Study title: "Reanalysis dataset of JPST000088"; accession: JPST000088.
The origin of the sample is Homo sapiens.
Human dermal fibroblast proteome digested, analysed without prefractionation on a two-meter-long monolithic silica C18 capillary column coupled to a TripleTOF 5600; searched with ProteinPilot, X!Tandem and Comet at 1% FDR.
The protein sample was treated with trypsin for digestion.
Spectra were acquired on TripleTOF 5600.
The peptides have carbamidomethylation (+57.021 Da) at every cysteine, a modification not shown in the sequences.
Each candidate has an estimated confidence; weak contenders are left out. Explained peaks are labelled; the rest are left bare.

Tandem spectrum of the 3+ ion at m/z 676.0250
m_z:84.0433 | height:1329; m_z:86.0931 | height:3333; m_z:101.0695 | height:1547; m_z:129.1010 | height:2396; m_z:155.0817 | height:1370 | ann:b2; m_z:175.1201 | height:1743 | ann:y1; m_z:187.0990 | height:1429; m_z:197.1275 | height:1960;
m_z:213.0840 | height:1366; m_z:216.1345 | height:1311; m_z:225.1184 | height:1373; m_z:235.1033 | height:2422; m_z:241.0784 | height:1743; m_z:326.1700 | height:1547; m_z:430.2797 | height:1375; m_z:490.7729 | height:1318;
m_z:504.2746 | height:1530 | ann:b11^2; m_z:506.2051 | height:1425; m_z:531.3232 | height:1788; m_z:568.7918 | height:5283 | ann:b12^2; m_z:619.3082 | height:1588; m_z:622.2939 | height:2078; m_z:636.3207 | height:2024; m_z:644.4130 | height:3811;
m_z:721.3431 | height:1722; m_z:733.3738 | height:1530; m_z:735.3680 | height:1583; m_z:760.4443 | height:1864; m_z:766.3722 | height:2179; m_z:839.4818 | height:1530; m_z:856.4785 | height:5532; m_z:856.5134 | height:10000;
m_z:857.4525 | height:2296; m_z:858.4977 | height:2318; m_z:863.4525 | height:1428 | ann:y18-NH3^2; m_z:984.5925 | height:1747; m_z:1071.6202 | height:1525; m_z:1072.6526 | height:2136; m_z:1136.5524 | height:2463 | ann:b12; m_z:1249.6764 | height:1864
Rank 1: GPEGSRGLPGVEGPRGPPGPR (0.60)